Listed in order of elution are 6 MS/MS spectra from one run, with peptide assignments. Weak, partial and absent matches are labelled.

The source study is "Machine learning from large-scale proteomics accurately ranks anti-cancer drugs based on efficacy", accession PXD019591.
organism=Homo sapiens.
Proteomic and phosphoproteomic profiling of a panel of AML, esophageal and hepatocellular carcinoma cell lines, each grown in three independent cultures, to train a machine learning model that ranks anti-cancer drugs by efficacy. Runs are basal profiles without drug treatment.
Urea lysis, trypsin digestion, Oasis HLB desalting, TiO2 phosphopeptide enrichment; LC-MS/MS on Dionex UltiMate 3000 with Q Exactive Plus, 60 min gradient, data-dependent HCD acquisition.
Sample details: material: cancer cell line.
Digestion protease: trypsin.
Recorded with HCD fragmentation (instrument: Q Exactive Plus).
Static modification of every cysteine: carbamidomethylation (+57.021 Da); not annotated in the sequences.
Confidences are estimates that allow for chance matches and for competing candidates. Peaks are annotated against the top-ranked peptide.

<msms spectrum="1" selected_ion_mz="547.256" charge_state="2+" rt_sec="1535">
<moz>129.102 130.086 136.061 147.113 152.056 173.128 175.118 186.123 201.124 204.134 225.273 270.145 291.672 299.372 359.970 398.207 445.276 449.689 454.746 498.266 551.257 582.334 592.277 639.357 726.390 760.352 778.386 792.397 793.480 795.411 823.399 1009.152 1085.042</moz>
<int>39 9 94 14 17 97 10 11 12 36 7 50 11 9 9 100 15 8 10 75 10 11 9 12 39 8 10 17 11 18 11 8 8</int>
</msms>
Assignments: 147.113 -> y1, 204.134 -> y2, 445.276 -> y4, 582.334 -> y5, 291.672 -> y5²⁺, 639.357 -> y6, 726.390 -> y7, 201.124 -> b2, 129.102 -> y1-H2O, 130.086 -> y1-NH3, 186.123 -> y2-H2O, 795.411 -> y8-H3PO4, 398.207 -> y8-H3PO4²⁺, 454.746 -> y9-H3PO4²⁺, 270.145 -> b3-H3PO4, 551.257 -> b6-H3PO4, 792.397 -> b8-H3PO4, 173.128 -> a2, 498.266 -> prec-H3PO4²⁺
Putative IDs:
1. SLS(ph)SGHLQGK - 98%

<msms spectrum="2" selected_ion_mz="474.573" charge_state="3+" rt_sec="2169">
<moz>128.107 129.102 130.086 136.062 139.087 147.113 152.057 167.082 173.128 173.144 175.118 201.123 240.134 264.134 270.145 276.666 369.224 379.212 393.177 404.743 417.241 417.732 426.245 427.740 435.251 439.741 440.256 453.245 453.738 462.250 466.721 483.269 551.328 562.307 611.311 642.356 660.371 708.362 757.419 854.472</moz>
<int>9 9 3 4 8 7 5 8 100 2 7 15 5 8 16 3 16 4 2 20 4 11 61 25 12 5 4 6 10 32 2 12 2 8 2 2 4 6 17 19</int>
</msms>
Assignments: 147.113 -> y1, 660.371 -> y5, 757.419 -> y6, 379.212 -> y6²⁺, 854.472 -> y7, 427.740 -> y7²⁺, 201.123 -> b2, 129.102 -> y1-H2O, 130.086 -> y1-NH3, 642.356 -> y5-H2O, 462.250 -> y8-H3PO4²⁺, 562.307 -> y10-H3PO4²⁺, 270.145 -> b3-H2O, 173.128 -> a2, 611.311 -> PEQQK internal, 708.362 -> PPEQQK internal
Putative IDs:
1. SISLS(ph)PPEQQKK - 95%

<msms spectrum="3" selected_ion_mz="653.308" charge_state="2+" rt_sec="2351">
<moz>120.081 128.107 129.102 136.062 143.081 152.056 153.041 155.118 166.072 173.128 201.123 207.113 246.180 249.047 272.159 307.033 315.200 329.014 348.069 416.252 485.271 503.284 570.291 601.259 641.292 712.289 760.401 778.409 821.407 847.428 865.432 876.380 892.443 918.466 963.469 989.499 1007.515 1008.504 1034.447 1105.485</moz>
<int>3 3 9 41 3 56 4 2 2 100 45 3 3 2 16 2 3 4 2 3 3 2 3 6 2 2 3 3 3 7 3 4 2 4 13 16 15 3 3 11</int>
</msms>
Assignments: 246.180 -> y2, 601.259 -> y5, 876.380 -> y7, 1034.447 -> y9, 1105.485 -> y10, 201.123 -> b2, 272.159 -> b3, 129.102 -> y1-H2O, 315.200 -> y3-H3PO4, 416.252 -> y4-H3PO4, 503.284 -> y5-H3PO4, 712.289 -> y6-NH3, 778.409 -> y7-H3PO4, 865.432 -> y8-H3PO4, 1007.515 -> y10-H3PO4, 173.128 -> a2, 143.081 -> AA internal, 120.081 -> Imm-F
Putative IDs:
1. TVAASFQSTS(ph)VK - 85%
2. TVAASFQST(ph)SVK - 5%
3. TVAASFQS(ph)TSVK - 5%
Positional isomers that this scan does not fully resolve.

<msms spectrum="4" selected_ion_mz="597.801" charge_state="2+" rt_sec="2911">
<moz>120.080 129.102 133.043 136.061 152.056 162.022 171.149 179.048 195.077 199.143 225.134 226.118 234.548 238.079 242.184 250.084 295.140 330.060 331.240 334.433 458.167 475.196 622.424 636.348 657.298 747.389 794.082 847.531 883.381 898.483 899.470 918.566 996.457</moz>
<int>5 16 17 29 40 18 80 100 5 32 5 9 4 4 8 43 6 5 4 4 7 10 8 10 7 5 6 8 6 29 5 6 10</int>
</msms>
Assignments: 179.048 -> y1, 250.084 -> y2, 475.196 -> y4, 883.381 -> y7, 996.457 -> y8, 199.143 -> b2, 458.167 -> y4-NH3, 657.298 -> y6-H3PO4, 898.483 -> y8-H3PO4, 622.424 -> b6-H3PO4, 847.531 -> b8-H3PO4, 918.566 -> b9-H3PO4, 171.149 -> a2, 226.118 -> PQ internal, 242.184 -> IK internal, 133.043 -> Imm-C(cam)
Putative IDs:
1. VVIKLS(ph)PQAC - 99%

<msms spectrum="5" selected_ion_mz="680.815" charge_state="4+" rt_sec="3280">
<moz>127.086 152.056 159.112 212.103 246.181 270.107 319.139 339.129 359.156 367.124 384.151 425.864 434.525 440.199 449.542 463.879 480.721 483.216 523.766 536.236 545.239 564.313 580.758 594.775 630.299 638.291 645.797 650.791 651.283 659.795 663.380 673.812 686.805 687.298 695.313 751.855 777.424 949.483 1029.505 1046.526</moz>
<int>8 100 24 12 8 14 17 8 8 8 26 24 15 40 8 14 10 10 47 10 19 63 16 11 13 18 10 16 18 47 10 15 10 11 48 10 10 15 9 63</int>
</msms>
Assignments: none made
Putative IDs: no confident match

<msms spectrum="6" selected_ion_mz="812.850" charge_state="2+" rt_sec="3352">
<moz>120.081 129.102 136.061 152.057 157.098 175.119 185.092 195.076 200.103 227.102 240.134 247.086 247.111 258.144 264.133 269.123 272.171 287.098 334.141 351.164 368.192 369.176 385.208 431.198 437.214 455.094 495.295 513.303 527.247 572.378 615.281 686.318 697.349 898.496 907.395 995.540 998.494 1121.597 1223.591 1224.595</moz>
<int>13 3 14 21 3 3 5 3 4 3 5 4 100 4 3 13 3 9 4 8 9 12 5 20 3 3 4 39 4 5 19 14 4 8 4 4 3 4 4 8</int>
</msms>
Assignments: 247.111 -> y2, 334.141 -> y3, 431.198 -> y4, 615.281 -> y6, 686.318 -> y7, 200.103 -> b2, 269.123 -> b3-H3PO4, 368.192 -> b4-H3PO4, 697.349 -> b7-H3PO4, 157.098 -> PS-CO internal, 185.092 -> PS internal, 369.176 -> PSPS internal
Putative IDs:
1. AQS(ph)VSLEGSAPSPSPM - 55%
2. AQSVSLEGS(ph)APSPSPM - 25%
3. AQSVS(ph)LEGSAPSPSPM - 20%
Positional isomers that this scan does not fully resolve.